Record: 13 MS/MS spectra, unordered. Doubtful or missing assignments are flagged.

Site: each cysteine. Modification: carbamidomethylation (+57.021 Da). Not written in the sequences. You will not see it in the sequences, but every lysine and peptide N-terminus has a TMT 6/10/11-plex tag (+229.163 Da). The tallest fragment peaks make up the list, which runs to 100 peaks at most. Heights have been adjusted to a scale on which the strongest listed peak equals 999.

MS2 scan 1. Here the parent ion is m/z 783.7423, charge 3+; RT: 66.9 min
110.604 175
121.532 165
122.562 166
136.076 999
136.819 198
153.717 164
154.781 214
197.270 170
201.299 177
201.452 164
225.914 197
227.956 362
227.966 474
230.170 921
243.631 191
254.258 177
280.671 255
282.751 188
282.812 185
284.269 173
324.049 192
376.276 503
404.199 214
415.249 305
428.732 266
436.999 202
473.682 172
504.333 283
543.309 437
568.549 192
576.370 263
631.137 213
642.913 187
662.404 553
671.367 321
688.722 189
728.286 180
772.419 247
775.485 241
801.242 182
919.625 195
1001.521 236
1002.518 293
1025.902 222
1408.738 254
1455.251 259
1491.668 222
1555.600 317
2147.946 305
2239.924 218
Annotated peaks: 376.276 [y(1) +K], 504.333 [y(2) +Q], 662.404 [y(4) +SA], 775.485 [y(5) +L], 1002.518 [y(15) 2+], 415.249 [b(2) +NA], 543.309 [b(3) +Q], 671.367 [b(4) +Q], 772.419 [b(5) +T], 1001.521 [b(7) +TQ], 136.076 [imm(Y)], 230.170 [cleaved tag]
Possible identities:
#1 NAQQTTQYMNYLSAQK as its M+2 isotope - 0.95

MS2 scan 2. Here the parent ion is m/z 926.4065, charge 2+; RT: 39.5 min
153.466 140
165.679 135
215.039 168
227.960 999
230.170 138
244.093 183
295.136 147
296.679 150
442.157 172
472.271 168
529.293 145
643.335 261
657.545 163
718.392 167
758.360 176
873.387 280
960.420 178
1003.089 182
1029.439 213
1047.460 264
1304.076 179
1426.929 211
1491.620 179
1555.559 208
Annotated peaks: 472.271 [b(4)], 529.293 [b(5) +G], 643.335 [b(7) +GG], 758.360 [b(8) +D], 873.387 [b(9) +D], 960.420 [b(10) +S], 1047.460 [b(11) +S], 1029.439 [b(11)-H2O], 230.170 [cleaved tag]
Possible identities:
#1 AGGGGGGDDSSVQDESLD - 0.90

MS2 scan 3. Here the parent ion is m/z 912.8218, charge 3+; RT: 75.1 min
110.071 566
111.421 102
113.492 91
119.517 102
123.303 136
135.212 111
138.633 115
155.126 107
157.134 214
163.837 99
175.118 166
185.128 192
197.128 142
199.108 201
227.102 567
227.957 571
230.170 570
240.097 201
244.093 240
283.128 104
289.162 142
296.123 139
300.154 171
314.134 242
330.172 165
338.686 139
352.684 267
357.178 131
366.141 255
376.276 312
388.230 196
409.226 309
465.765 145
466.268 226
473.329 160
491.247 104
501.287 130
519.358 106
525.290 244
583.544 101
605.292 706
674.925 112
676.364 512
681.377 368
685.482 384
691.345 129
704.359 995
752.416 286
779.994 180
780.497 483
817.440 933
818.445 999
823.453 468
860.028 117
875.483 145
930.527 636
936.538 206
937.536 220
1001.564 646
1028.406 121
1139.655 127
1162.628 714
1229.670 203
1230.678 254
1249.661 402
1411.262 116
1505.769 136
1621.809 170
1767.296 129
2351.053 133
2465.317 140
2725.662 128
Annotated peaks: 175.118 [y(1) +R], 289.162 [y(2) +N], 388.230 [y(3) +V], 525.290 [y(4) +H], 681.377 [y(6) +GV], 752.416 [y(7) +A], 823.453 [y(8) +A], 936.538 [y(9) +I], 1162.628 [y(11) +PE], 1249.661 [y(12) +S], 1505.769 [y(14) +QQ], 491.247 [b(2) +TC], 605.292 [b(3) +N], 704.359 [b(4) +V], 817.440 [b(5) +L], 930.527 [b(6) +L], 1001.564 [b(7) +A], 1229.670 [b(9) +LD], 676.364 [a(4)], 157.134 [internal LA-CO], 185.128 [internal LA], 199.108 [internal PE-CO], 227.102 [internal PE], 244.093 [internal DQ], 296.123 [internal SPE-H2O], 300.154 [internal ALD], 314.134 [internal SPE], 357.178 [internal LDQ], 110.071 [imm(H)], 230.170 [cleaved tag], 818.445 [b(5) 13C], 937.536 [y(9) 13C], 1230.678 [b(9) 13C]
Possible identities:
#1 TCNVLLALDQQSPEIAAGVHVNR as its M+2 isotope - 0.95

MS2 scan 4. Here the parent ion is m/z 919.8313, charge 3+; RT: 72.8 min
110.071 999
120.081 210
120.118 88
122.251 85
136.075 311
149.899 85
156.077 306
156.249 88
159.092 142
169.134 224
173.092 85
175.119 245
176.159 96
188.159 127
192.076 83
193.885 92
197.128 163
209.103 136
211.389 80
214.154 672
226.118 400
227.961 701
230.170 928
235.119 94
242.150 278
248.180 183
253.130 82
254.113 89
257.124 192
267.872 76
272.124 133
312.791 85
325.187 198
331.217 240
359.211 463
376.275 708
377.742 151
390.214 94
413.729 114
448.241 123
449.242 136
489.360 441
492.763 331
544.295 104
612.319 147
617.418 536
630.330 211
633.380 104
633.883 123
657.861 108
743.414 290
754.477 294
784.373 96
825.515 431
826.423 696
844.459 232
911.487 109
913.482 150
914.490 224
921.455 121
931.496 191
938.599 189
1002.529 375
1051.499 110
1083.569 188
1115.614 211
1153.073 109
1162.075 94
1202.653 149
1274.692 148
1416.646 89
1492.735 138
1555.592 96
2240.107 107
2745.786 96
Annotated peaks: 376.275 [y(1) +K], 489.360 [y(2) +L], 617.418 [y(3) +Q], 754.477 [y(4) +H], 377.742 [y(4) 2+], 825.515 [y(5) +A], 938.599 [y(6) +I], 633.380 [y(9) 2+ +AQQ], 359.211 [b(1) +E], 630.330 [b(4) +PSS], 743.414 [b(5) +L], 844.459 [b(6) +T], 931.496 [b(7) +S], 1002.529 [b(8) +A], 1115.614 [b(9) +L], 1202.653 [b(10) +S], 612.319 [b(4)-H2O], 331.217 [a(1)], 254.113 [internal PSS-H2O], 272.124 [internal PSS], 110.071 [imm(H)], 230.170 [cleaved tag], 633.883 [y(9) 2+ 13C]
Possible identities:
#1 EPSSLTSALSSSDAQQIAHQLK as its M+1 isotope - 0.98

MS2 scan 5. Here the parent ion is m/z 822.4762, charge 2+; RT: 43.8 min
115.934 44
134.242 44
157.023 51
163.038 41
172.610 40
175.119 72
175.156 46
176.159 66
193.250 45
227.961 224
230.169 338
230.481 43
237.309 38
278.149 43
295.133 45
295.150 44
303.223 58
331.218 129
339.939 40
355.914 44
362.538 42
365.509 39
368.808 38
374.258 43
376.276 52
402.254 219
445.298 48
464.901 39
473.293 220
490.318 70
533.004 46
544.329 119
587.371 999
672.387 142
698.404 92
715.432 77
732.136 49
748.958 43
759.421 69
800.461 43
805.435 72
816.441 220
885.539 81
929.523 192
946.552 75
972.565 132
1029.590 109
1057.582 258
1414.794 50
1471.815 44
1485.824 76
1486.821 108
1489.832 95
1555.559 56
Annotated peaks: 376.276 [y(1) +K], 490.318 [y(3) +GG], 587.371 [y(4) +P], 715.432 [y(5) +Q], 885.539 [y(7) +GL], 972.565 [y(8) +S], 331.218 [b(1) +T], 402.254 [b(2) +A], 473.293 [b(3) +A], 544.329 [b(4) +A], 672.387 [b(5) +Q], 759.421 [b(6) +S], 816.441 [b(7) +G], 929.523 [b(8) +L], 1057.582 [b(9) +Q], 698.404 [y(5)-NH3], 303.223 [a(1)], 374.258 [a(2)], 445.298 [a(3)], 1029.590 [a(9)], 230.169 [cleaved tag]
Possible identities:
#1 TAAAQSGLQPGGK - 0.99

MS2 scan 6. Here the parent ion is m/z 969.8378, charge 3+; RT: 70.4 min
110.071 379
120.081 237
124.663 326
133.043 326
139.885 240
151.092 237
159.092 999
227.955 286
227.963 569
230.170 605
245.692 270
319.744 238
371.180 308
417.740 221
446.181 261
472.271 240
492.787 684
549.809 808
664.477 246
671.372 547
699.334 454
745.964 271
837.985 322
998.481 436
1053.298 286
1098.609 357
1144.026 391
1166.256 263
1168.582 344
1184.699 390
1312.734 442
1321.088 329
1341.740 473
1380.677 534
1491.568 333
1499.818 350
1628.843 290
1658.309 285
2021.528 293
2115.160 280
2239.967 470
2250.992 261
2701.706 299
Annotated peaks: 699.334 [y(5)], 998.481 [y(8) +ALD], 1168.582 [y(10) +GI], 1380.677 [y(12) +PN(+0.98)], 492.787 [b(7) 2+], 1098.609 [b(8) +N], 549.809 [b(8) 2+], 110.071 [imm(H)], 159.092 [imm(W)], 230.170 [cleaved tag]
Possible identities:
#1 SRPIVSDNIEWPN(+0.98)GIALDMHQQR as its M+1 isotope - 0.45
#2 SRPIVSDNIEWPNGIALDMHQQR as its M+2 isotope - 0.40
A deamidated peptide is hard to tell from a heavier isotope of the unmodified one.

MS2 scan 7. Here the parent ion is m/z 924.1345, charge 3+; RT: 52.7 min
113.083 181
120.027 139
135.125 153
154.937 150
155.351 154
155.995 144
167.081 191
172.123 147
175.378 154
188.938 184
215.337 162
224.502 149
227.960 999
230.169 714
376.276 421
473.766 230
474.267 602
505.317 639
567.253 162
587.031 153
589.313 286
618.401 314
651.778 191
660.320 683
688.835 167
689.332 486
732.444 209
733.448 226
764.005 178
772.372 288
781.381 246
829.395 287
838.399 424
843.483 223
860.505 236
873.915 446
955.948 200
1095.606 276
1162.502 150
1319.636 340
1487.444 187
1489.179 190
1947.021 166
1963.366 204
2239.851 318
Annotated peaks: 376.276 [y(1) +K], 505.317 [y(2) +E], 618.401 [y(3) +L], 732.444 [y(4) +N], 860.505 [y(5) +Q], 473.766 [b(4) 2+], 1319.636 [b(7) +EED], 660.320 [b(7) 2+], 688.835 [b(8) 2+ +G], 843.483 [y(5)-NH3], 230.169 [cleaved tag], 474.267 [b(4) 2+ 13C], 689.332 [b(8) 2+ 13C], 733.448 [y(4) 13C]
Possible identities:
#1 EKDDEEDGPSNAYQNLEK as its M+2 isotope - 0.70
#2 EKDDEEDGPSN(+0.98)AYQNLEK as its M+1 isotope - 0.20
A deamidated peptide is hard to tell from a heavier isotope of the unmodified one.

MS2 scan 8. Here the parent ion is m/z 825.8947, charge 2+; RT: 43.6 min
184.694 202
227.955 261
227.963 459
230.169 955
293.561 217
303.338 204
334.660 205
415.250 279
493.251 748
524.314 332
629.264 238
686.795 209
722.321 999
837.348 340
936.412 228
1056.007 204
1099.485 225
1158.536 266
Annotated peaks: 493.251 [y(4)], 722.321 [y(7) +GGD], 837.348 [y(8) +N(+0.98)], 936.412 [y(9) +V], 1099.485 [y(10) +Y], 415.250 [b(2) +AN], 1158.536 [b(9)], 524.314 [a(3)], 230.169 [cleaved tag]
Possible identities:
#1 ANHYVN(+0.98)GGDFGNR - 0.99

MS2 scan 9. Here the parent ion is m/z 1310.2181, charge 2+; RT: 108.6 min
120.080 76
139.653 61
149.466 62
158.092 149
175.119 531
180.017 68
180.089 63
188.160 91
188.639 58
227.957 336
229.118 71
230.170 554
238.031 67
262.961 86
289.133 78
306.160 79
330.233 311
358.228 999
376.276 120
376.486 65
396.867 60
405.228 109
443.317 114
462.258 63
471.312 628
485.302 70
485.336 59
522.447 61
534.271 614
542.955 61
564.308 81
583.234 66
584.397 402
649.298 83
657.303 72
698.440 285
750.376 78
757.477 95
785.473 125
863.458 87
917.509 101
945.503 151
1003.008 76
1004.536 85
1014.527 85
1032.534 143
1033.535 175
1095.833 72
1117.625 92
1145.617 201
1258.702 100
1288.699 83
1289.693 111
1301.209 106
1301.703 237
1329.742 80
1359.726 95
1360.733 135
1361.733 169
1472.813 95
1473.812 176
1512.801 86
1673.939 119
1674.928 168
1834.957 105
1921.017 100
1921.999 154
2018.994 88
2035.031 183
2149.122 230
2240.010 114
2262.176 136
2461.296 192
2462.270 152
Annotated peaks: 175.119 [y(1) +R], 306.160 [y(2) +M], 405.228 [y(3) +V], 534.271 [y(4) +E], 649.298 [y(5) +D], 1288.699 [y(11)], 1359.726 [y(12) +A], 1472.813 [y(13) +I], 358.228 [b(1) +Q], 471.312 [b(2) +I], 584.397 [b(3) +L], 698.440 [b(4) +N], 785.473 [b(5) +S], 945.503 [b(6) +C], 1032.534 [b(7) +S], 1145.617 [b(8) +I], 1258.702 [b(9) +I], 1329.742 [b(10) +A], 158.092 [y(1)-NH3], 289.133 [y(2)-NH3], 1014.527 [b(7)-H2O], 1512.801 [b(12)-H2O], 330.233 [a(1)], 443.317 [a(2)], 757.477 [a(5)], 917.509 [a(6)], 1004.536 [a(7)], 1117.625 [a(8)], 229.118 [internal EV], 230.170 [cleaved tag], 1033.535 [b(7) 13C], 1289.693 [y(11) 13C], 1360.733 [y(12) 13C], 1361.733 [y(12) 13C2], 1473.812 [y(13) 13C]
Possible identities:
#1 QILNSCSIIASNLLLVDEVMR as its M+2 isotope - 0.99

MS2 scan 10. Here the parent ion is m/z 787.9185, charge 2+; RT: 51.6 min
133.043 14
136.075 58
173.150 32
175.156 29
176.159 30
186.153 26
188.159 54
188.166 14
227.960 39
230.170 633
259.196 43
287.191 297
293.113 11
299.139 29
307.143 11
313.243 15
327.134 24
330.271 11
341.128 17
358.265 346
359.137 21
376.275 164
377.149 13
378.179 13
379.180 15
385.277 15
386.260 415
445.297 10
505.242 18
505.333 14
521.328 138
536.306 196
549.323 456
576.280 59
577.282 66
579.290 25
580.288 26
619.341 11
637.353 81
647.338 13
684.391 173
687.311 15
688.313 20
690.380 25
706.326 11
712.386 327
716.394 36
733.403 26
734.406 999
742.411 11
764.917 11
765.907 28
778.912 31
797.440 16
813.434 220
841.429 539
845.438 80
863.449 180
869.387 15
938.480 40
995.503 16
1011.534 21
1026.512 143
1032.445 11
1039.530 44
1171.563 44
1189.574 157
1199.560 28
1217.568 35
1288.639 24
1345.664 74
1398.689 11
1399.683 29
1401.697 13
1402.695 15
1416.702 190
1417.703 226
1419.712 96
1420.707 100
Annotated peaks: 376.275 [y(1) +K], 536.306 [y(2) +C], 637.353 [y(3) +T], 734.406 [y(4) +P], 863.449 [y(5) +E], 1026.512 [y(6) +Y], 1189.574 [y(7) +Y], 1288.639 [y(8) +V], 287.191 [b(1) +G], 386.260 [b(2) +V], 549.323 [b(3) +Y], 712.386 [b(4) +Y], 841.429 [b(5) +E], 938.480 [b(6) +P], 1039.530 [b(7) +T], 1199.560 [b(8) +C], 619.341 [y(3)-H2O], 716.394 [y(4)-H2O], 845.438 [y(5)-H2O], 505.242 [y(6)-NH3 2+], 1171.563 [y(7)-H2O], 259.196 [a(1)], 358.265 [a(2)], 521.328 [a(3)], 684.391 [a(4)], 813.434 [a(5)], 1011.534 [a(7)], 778.912 [prec-H2O 2+], 293.113 [internal YE], 299.139 [internal YY-CO], 327.134 [internal YY], 341.128 [internal PTC-H2O], 359.137 [internal PTC], 133.043 [imm(C(cam))], 136.075 [imm(Y)], 230.170 [cleaved tag]
Possible identities:
#1 GVYYEPTCK - 0.99

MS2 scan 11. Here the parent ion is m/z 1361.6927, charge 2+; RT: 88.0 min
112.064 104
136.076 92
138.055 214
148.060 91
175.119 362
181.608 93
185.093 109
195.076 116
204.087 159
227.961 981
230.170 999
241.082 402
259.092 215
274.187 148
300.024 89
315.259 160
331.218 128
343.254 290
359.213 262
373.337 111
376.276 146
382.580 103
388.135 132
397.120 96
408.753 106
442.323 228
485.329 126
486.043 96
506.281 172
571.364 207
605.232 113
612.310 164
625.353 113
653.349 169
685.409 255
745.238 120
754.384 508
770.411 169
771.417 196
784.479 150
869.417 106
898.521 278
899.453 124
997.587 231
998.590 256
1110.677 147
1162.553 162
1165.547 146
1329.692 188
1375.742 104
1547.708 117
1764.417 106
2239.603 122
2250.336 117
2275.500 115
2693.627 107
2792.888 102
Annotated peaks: 175.119 [y(1) +R], 274.187 [y(2) +V], 343.254 [b(1) +I], 442.323 [b(2) +V], 571.364 [b(3) +E], 685.409 [b(4) +N], 784.479 [b(5) +V], 898.521 [b(6) +N], 997.587 [b(7) +V], 1110.677 [b(8) +I], 754.384 [y(8)-CH4SO], 869.417 [y(9)-CH4SO], 315.259 [a(1)], 136.076 [imm(Y)], 230.170 [cleaved tag], 998.590 [b(7) 13C]
Possible identities:
#1 IVENVNVIIATYNDDGGPM(+15.99)GEVR as its M+2 isotope - 0.75
#2 IVENVNVIIATYNDDGGP(+15.99)MGEVR as its M+2 isotope - 0.10
These differ only in where the modification sits.

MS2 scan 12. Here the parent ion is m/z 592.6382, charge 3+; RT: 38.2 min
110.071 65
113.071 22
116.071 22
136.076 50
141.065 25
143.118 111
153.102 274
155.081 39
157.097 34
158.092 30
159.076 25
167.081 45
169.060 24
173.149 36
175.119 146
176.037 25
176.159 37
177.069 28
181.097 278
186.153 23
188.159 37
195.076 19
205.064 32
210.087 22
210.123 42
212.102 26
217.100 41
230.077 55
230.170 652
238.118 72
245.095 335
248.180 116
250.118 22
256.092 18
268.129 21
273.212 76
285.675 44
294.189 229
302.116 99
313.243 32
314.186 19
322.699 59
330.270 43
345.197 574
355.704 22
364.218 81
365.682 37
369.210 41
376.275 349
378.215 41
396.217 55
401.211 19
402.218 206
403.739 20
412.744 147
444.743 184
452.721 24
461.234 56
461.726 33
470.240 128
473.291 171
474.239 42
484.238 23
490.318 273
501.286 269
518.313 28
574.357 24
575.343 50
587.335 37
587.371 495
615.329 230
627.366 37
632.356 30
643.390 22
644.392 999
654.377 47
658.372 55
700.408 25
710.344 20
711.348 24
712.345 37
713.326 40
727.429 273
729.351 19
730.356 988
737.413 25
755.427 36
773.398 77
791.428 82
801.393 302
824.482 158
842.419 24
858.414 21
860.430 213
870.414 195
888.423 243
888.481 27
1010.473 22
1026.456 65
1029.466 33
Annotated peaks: 376.275 [y(1) +K], 490.318 [y(2) +N], 587.371 [y(3) +P], 294.189 [y(3) 2+], 644.392 [y(4) +G], 322.699 [y(4) 2+], 791.428 [y(5) +M(+15.99)], 396.217 [y(5) 2+], 888.481 [y(6) +P], 444.743 [y(6) 2+], 345.197 [b(1) +N(+0.98)], 402.218 [b(2) +G], 501.286 [b(3) +V], 615.329 [b(4) +N], 730.356 [b(5) +D], 801.393 [b(6) +A], 888.423 [b(7) +S], 285.675 [y(3)-NH3 2+], 627.366 [y(4)-NH3], 314.186 [y(4)-NH3 2+], 727.429 [y(5)-CH4SO], 364.218 [y(5)-CH4SO 2+], 824.482 [y(6)-CH4SO], 412.744 [y(6)-CH4SO 2+], 712.345 [b(5)-H2O], 713.326 [b(5)-NH3], 870.414 [b(7)-H2O], 473.291 [a(3)], 587.335 [a(4)], 773.398 [a(6)], 860.430 [a(7)], 141.065 [internal AS-H2O], 155.081 [internal GP], 157.097 [internal GV], 159.076 [internal AS], 177.069 [internal M(+15.99)G-CO], 205.064 [internal M(+15.99)G], 212.102 [internal PN], 217.100 [internal PM(+15.99)-CO], 230.077 [internal ND], 245.095 [internal PM(+15.99)], 302.116 [internal PM(+15.99)G], 230.170 [cleaved tag]
Possible identities:
#1 N(+0.98)GVNDASPM(+15.99)GPNK - 0.99

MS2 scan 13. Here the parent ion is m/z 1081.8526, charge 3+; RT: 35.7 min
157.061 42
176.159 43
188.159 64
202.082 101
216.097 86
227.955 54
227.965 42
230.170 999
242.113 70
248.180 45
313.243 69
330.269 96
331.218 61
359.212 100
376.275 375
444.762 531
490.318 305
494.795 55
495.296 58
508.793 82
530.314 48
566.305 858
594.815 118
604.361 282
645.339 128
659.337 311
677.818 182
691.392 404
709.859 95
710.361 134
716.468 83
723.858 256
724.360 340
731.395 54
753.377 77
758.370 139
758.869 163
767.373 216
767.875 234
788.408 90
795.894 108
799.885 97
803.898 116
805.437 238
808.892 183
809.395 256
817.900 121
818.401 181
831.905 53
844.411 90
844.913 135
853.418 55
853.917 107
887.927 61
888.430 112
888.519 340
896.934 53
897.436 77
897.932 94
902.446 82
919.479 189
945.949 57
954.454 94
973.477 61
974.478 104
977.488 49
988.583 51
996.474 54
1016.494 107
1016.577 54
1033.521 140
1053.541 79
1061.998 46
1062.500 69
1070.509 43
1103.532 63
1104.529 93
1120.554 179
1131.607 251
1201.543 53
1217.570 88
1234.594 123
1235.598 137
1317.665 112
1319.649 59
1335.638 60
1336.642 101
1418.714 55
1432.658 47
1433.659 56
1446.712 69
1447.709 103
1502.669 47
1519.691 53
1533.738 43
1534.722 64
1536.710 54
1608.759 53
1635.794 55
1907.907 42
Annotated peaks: 376.275 [y(1) +K], 490.318 [y(2) +N], 604.361 [y(3) +N], 691.392 [y(4) +S], 805.437 [y(5) +N], 919.479 [y(6) +N], 1033.521 [y(7) +N], 1120.554 [y(8) +S], 1234.594 [y(9) +N], 1335.638 [y(10) +T], 1536.710 [y(12) +SN], 359.212 [b(1) +E], 716.468 [b(2) +K], 888.519 [b(4) +GD], 444.762 [b(4) 2+], 1016.577 [b(6) +GA], 508.793 [b(6) 2+], 1131.607 [b(7) +D], 566.305 [b(7) 2+], 594.815 [b(8) 2+ +G], 1317.665 [b(9) +E], 659.337 [b(9) 2+], 1446.712 [b(10) +E], 723.858 [b(10) 2+], 1533.738 [b(11) +S], 767.373 [b(11) 2+], 817.900 [b(12) 2+ +T], 853.418 [b(13) 2+ +A], 896.934 [b(14) 2+ +S], 788.408 [y(5)-NH3], 902.446 [y(6)-NH3], 1016.494 [y(7)-NH3], 1103.532 [y(8)-NH3], 1217.570 [y(9)-NH3], 1432.658 [y(11)-NH3], 1519.691 [y(12)-NH3], 758.370 [b(11)-H2O 2+], 808.892 [b(12)-H2O 2+], 844.411 [b(13)-H2O 2+], 887.927 [b(14)-H2O 2+], 331.218 [a(1)], 988.583 [a(6)], 1418.714 [a(10)], 202.082 [internal SN], 216.097 [internal NT], 530.314 [internal KGD], 230.170 [cleaved tag], 724.360 [b(10) 2+ 13C], 758.869 [b(11)-H2O 2+ 13C], 767.875 [b(11) 2+ 13C], 809.395 [b(12)-H2O 2+ 13C], 818.401 [b(12) 2+ 13C], 844.913 [b(13)-H2O 2+ 13C], 853.917 [b(13) 2+ 13C], 888.430 [b(14)-H2O 2+ 13C], 897.436 [b(14) 2+ 13C], 897.932 [b(14) 2+ 13C2], 1104.529 [y(8)-NH3 13C], 1235.598 [y(9) 13C], 1336.642 [y(10) 13C], 1433.659 [y(11)-NH3 13C], 1447.709 [b(10) 13C]
Possible identities:
#1 EKGDGADGEESTASNTNSNNNSNNK as its M+2 isotope - 0.95
#2 EKGDGADGEESTASN(+0.98)TNSNNNSNNK as its M+1 isotope - 0.05
A deamidated peptide is hard to tell from a heavier isotope of the unmodified one.

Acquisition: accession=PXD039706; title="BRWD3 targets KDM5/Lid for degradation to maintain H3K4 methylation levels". Sample organism: Drosophila melanogaster. Sample conditions: material: embryos; time: 18-24 h after egg laying; extract: anti-HA immunoprecipitation; mixed conditions: BRWD3-HA IP and Oregon-R control IP, 3 replicates each. Digestion protease: trypsin. How were the spectra acquired? On Orbitrap Fusion, using HCD.